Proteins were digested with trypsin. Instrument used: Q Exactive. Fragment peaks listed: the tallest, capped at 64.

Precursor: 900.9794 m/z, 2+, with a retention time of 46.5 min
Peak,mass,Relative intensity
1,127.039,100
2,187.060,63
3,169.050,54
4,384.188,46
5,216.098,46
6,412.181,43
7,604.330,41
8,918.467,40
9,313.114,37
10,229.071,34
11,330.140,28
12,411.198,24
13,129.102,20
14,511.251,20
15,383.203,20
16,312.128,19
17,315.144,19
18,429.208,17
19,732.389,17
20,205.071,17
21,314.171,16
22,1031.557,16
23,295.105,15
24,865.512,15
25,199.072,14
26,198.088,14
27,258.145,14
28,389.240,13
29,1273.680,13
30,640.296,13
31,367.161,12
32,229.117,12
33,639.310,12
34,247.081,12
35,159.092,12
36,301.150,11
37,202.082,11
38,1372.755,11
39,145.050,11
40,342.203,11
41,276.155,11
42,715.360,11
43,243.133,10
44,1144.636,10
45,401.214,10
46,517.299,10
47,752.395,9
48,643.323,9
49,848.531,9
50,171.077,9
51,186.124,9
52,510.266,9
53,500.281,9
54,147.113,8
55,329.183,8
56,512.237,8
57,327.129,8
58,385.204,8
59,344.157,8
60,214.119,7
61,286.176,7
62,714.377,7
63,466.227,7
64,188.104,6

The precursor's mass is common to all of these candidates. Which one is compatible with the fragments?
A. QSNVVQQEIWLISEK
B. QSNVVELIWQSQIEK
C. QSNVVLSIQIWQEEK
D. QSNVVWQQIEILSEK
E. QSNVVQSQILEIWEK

QSNVVELIWQSQIEK, listed as B. Matched fragment ions of the b and y series: 7 for A, 14 for B, 7 for C, 7 for D and 7 for E.

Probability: 99%
Fragment annotation:
m/z 216.098: b2
m/z 412.181: b4-NH3
m/z 604.330: y5
m/z 918.467: y7
m/z 313.114: b3-NH3
m/z 330.140: b3
m/z 411.198: b4-H2O
m/z 129.102: y1-H2O
m/z 511.251: b5-NH3
m/z 312.128: b3-H2O
m/z 315.144: internal WQ
m/z 429.208: b4
m/z 732.389: y6
m/z 1031.557: y8
m/z 199.072: b2-NH3
m/z 198.088: b2-H2O
m/z 258.145: y2-H2O
m/z 389.240: y3
m/z 1273.680: y10
m/z 640.296: b6-NH3
m/z 229.117: internal VE
m/z 639.310: b6-H2O
m/z 159.092: immonium W
m/z 301.150: internal SNV
m/z 202.082: internal SN
m/z 1372.755: y11
m/z 342.203: internal VEL
m/z 276.155: y2
m/z 715.360: y6-NH3
m/z 243.133: internal EL
m/z 1144.636: y9
m/z 401.214: a4
m/z 517.299: y4
m/z 752.395: b7-H2O
m/z 186.124: internal NV-CO
m/z 510.266: b5-H2O
m/z 147.113: y1
m/z 329.183: internal SQI
m/z 344.157: internal QSQ
m/z 214.119: internal NV
m/z 714.377: y6-H2O
m/z 188.104: a2